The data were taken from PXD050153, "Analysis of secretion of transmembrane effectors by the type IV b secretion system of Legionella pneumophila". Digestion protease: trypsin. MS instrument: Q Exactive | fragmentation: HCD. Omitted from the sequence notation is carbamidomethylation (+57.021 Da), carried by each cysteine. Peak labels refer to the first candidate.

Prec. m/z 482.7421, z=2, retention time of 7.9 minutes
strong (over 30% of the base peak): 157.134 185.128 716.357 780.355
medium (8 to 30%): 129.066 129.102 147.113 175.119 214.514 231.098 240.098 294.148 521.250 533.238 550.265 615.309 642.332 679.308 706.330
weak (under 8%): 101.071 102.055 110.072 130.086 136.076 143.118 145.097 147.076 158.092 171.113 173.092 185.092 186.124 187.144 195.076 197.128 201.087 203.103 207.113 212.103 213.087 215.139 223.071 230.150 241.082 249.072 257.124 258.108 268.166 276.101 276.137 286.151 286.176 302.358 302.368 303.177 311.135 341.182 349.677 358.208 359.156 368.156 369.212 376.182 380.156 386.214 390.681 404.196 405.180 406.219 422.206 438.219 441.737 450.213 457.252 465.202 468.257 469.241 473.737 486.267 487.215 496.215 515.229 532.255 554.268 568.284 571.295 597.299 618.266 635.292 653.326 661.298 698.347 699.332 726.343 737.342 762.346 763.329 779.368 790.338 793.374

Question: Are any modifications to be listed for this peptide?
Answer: Yes, the following: oxidation on M7.

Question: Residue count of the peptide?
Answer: Residue count: 8.

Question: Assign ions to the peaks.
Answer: y1 +K at 147.113, y2 +M[+15.9949] at 294.148, y3 +Q at 422.206, y4 +Q at 550.265, y5 +E at 679.308, y6 +T at 780.355, y6 2+ at 390.681, b2 +AL at 185.128, b3 +T at 286.176, y1-H2O at 129.102, y1-NH3 at 130.086, y2-CH4SO at 230.150, y2-H2O at 276.137, y3-CH4SO at 358.208, y3-H2O at 404.196, y3-NH3 at 405.180, y4-CH4SO at 486.267, y4-H2O at 532.255, y4-NH3 at 533.238, y5-CH4SO at 615.309, y5-H2O at 661.298, y6-CH4SO at 716.357, y6-H2O at 762.346, y6-NH3 at 763.329, y7-H2O 2+ at 438.219, b3-H2O at 268.166, b6-H2O at 653.326, a2 at 157.134, precursor-H2O 2+ at 473.737, LT-CO internal at 187.144, LT-H2O internal at 197.128, TE-CO internal at 203.103, TE-H2O internal at 213.087, LT internal at 215.139, TE internal at 231.098, EQ-H2O internal at 240.098, QQ internal at 257.124, EQ internal at 258.108, QM[+15.9949] internal at 276.101, TEQ internal at 359.156, TEQQ internal at 487.215, imm. Q at 101.071, imm. E at 102.055

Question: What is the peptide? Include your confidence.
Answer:
* ALTEQQM[+15.9949]K (prob. 0.99)